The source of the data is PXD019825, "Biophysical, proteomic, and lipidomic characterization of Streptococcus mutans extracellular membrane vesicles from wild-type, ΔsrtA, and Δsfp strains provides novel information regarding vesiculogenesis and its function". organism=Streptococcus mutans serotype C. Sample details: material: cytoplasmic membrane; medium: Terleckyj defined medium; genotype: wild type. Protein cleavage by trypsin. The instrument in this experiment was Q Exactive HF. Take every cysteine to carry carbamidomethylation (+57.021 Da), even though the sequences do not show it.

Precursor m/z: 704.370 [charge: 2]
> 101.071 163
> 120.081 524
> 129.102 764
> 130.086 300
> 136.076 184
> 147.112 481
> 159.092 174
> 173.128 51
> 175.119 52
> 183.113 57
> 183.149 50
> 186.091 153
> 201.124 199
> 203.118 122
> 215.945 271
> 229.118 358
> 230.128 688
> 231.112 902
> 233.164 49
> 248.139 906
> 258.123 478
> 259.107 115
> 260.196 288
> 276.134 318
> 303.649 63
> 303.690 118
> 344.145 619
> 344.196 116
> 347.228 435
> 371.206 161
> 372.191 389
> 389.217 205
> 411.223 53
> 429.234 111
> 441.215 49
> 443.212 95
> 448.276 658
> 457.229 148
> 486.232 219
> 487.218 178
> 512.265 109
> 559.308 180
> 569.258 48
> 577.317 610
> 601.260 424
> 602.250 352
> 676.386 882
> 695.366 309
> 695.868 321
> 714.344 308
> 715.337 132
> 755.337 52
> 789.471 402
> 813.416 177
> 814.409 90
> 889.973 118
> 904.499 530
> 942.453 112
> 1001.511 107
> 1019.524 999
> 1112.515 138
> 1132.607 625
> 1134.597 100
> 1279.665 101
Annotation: 101.071 -> a1; 120.081 -> immonium F; 129.102 -> y1-H2O; 130.086 -> y1-NH3; 147.112 -> y1; 173.128 -> internal-SL-CO; 183.113 -> internal-SL-H2O; 201.124 -> internal-SL; 229.118 -> internal-LD; 248.139 -> a2; 258.123 -> b2-H2O; 259.107 -> b2-NH3; 260.196 -> y2; 276.134 -> b2; 344.145 -> internal-LDD; 347.228 -> y3; 371.206 -> b3-H2O; 372.191 -> b3-NH3; 389.217 -> b3; 443.212 -> internal-DDIV; 448.276 -> y4; 457.229 -> internal-LDDI; 486.232 -> b4-H2O; 487.218 -> b4-NH3; 559.308 -> y5-H2O; 577.317 -> y5; 601.260 -> b5-H2O; 602.250 -> b5-NH3; 676.386 -> y6; 695.366 -> parent-H2O²⁺; 695.868 -> parent-H2O²⁺+i; 714.344 -> b6-H2O; 789.471 -> y7; 813.416 -> b7-H2O; 904.499 -> y8; 942.453 -> b8-H2O; 1001.511 -> y9-H2O; 1019.524 -> y9; 1132.607 -> y10; 1279.665 -> y11
Best candidate: QFLDDIVETSLK 99%
Chemical formula: C63H102N14O22; Theoretical neutral mass: 1406.7293 Da; Intensity explained: 79%; Bonds covered: 11 of 11; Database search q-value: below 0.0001; Protein: Phosphate import ATP-binding protein PstB 2 (pstB2, Q8DU23); Position in protein: 134-145; Observed mass: 1406.725 Da